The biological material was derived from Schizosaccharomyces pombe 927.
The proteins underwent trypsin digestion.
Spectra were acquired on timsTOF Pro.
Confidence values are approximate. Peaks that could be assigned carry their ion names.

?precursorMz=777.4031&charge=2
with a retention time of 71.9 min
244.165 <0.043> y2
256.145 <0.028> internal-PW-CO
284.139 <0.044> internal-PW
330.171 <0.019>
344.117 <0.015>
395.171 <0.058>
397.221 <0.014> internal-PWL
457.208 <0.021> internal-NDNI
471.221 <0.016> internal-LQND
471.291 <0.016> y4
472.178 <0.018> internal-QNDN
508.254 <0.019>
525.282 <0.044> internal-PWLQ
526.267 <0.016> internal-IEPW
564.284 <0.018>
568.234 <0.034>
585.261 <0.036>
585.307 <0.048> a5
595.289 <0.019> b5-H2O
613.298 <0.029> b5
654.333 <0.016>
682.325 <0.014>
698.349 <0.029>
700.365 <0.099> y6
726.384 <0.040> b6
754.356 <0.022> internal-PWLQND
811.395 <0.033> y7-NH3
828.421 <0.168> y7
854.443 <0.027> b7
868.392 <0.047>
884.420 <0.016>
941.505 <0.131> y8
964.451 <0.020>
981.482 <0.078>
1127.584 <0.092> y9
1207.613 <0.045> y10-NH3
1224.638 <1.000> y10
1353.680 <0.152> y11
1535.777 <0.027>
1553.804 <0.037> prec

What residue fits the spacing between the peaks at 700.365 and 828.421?
For a gap of 128.056, the match is glutamine (Q), with residue mass 128.059.

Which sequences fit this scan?
  SIEPWLQNDNIPK | 0.99

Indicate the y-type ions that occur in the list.
y2, y4, y6, y7, y8, y9, y10 and y11.

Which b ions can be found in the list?
b5, b6 and b7.

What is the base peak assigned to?
The m/z 1224.638 peak is y10, meaning the last 10 residues (PWLQNDNIPK), charge 1+.

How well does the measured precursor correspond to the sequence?
Theoretical m/z 777.4016; mass error +2.0 ppm.